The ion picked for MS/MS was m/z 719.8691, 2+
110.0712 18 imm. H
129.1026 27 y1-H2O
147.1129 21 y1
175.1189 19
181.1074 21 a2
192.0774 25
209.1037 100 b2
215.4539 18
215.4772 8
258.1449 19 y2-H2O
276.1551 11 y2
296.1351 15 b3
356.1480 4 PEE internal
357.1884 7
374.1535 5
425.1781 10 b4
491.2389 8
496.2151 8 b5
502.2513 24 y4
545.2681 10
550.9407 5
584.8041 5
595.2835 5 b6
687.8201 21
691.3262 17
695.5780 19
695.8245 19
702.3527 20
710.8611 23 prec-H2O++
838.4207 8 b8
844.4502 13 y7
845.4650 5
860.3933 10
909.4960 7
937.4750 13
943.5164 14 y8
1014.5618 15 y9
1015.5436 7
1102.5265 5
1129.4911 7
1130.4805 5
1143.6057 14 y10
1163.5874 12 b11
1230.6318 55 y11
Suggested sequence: AHSEAVSRVPEEK (0.99)
Chemical formula: C60H99N19O22; Calculated mass: 1437.7212 Da; Precursor mass error: +1.7 ppm; Share of listed intensity explained: 62%; Backbone bonds with an ion: 9 of 12; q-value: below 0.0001; Protein: RIKEN cDNA 2900026A02 gene (2900026A02Rik, A0A1B0GR85); Taxon: Mus musculus; Precursor neutral mass: 1437.724 Da; Order not shown by the fragments: A1-H2, S7-R8, P10-E11

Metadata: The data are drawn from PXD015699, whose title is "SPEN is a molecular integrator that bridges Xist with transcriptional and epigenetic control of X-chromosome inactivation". Sample species: Mus musculus. The proteins were cleaved with trypsin. Acquired on Q Exactive HF-X with HCD.